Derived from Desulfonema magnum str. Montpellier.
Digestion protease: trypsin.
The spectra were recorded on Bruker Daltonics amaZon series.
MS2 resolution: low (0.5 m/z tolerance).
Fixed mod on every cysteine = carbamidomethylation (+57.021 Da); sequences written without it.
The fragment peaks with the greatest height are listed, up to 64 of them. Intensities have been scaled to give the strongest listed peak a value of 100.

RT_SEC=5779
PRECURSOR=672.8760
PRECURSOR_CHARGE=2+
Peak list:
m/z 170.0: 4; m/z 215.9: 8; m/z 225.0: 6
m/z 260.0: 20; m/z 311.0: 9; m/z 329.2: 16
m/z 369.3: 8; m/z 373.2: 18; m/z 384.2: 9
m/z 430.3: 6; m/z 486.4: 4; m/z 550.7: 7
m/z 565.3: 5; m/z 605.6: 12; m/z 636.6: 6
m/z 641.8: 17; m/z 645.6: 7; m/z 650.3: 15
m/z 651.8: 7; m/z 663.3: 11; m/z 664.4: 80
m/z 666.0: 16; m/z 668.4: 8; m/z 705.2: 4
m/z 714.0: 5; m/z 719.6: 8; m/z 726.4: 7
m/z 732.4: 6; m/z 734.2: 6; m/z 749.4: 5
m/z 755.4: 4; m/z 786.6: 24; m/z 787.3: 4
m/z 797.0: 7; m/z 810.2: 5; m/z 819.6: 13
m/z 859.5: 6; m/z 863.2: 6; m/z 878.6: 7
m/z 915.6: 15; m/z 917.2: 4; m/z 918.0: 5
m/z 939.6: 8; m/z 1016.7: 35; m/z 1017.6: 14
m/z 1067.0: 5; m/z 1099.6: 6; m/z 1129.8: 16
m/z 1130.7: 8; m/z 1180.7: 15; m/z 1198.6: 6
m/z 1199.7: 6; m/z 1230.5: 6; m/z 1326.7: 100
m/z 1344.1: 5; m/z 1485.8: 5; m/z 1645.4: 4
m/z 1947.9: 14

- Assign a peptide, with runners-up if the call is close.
  - NTITEDGQLLLK, probability 99%

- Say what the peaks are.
  - 1016.7: y9
- 786.6: y7
- 260.0: y2
- 373.2: y3
- 329.2: b3
- 1129.8: y10
- 1180.7: b11-H2O
- 915.6: y8
- 1017.6: y9 13C
- 311.0: b3-H2O
- 1130.7: y10 13C
- 215.9: b2
- 859.5: b8
- 1198.6: b11
- 430.3: b4
- 565.3: y10++
- 486.4: y4

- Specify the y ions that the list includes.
  y2, y3, y4, y7, y8, y9 and y10.

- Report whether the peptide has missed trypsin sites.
  Missed cleavages: none.

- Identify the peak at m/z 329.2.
  It is b3 at m/z 329.2: the first 3 residues (NTI), charge 1+.